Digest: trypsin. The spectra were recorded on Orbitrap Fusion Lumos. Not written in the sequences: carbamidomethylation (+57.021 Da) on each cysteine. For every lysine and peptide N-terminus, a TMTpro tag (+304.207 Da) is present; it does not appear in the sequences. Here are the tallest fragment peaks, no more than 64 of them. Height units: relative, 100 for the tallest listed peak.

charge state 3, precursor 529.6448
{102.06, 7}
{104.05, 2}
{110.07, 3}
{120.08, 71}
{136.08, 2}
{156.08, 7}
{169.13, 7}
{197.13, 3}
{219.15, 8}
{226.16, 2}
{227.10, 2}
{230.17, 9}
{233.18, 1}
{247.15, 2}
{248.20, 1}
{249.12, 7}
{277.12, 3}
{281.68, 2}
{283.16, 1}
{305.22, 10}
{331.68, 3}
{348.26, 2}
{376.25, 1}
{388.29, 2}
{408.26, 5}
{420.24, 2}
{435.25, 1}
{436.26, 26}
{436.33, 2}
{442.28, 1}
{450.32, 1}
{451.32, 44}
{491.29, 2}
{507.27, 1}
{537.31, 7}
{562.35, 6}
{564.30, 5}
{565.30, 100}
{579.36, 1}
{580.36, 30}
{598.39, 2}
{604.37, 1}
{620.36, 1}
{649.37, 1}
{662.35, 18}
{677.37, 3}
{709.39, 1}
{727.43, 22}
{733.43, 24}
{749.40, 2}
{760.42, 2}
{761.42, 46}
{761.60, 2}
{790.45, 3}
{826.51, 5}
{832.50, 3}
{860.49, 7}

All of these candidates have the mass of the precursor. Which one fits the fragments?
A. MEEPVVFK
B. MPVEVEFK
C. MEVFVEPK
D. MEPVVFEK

D, sequence MEPVVFEK.

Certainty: 99%
Annotation: [(565.30, "b2"), (120.08, "Imm-F"), (761.42, "b4"), (451.32, "y1"), (580.36, "y2"), (436.26, "b1"), (733.43, "a4"), (727.43, "y3"), (662.35, "b3"), (305.22, "intact tag"), (219.15, "int. VF-CO"), (249.12, "int. FE-CO"), (537.31, "a2"), (860.49, "b5"), (102.06, "Imm-E"), (169.13, "int. PV-CO"), (562.35, "y2-H2O"), (826.51, "y4"), (408.26, "a1"), (832.50, "a5"), (197.13, "int. PV"), (277.12, "int. FE"), (247.15, "int. VF"), (281.68, "y2-H2O++"), (104.05, "Imm-M"), (226.16, "y1++"), (227.10, "int. EP")]